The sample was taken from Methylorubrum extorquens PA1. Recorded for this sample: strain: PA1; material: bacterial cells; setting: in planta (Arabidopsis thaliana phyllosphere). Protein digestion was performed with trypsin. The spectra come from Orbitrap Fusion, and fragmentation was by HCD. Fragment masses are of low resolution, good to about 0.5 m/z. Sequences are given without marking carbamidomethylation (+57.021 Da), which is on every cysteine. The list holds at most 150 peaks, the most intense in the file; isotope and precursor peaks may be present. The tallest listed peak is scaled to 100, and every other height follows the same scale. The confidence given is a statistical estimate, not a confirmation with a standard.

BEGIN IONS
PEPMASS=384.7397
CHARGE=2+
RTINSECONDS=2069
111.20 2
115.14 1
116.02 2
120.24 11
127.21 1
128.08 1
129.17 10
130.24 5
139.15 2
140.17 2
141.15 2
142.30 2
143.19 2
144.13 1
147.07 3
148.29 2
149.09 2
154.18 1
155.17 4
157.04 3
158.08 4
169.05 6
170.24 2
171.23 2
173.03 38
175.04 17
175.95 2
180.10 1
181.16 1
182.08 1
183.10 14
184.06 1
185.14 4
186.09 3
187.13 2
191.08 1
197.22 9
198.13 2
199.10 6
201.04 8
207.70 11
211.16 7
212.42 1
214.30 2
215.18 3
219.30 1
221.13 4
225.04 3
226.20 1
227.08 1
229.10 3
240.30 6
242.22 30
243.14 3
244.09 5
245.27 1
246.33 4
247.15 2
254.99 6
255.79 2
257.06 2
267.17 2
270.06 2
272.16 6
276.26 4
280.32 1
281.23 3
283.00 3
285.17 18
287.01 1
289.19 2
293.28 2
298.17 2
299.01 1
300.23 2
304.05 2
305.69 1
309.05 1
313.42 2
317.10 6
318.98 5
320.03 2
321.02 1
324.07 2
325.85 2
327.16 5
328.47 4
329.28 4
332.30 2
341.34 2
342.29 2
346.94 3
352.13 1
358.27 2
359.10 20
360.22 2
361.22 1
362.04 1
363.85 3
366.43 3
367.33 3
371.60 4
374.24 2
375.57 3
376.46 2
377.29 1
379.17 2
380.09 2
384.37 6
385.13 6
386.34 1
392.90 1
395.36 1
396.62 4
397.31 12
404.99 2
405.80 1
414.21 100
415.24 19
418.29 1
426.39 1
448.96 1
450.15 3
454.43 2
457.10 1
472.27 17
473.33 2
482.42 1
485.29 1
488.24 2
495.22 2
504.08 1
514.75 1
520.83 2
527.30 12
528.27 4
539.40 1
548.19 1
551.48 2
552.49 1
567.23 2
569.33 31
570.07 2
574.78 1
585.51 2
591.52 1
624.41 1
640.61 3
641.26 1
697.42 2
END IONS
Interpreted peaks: 129.17 b2, 175.04 y1, 207.70 y4^2+, 242.22 b3, 317.10 y3, 397.31 y4-NH3, 414.21 y4, 415.24 y4 13C, 527.30 y5, 528.27 y5 13C, 697.42 y7
Plausible peptides:
1. AGLIPAAR (secure)
Modifications: none
Intensity explained: 32%
Backbone bonds with an ion: 6 of 7
Measured neutral mass: 767.465 Da
Stretches of unproven order: none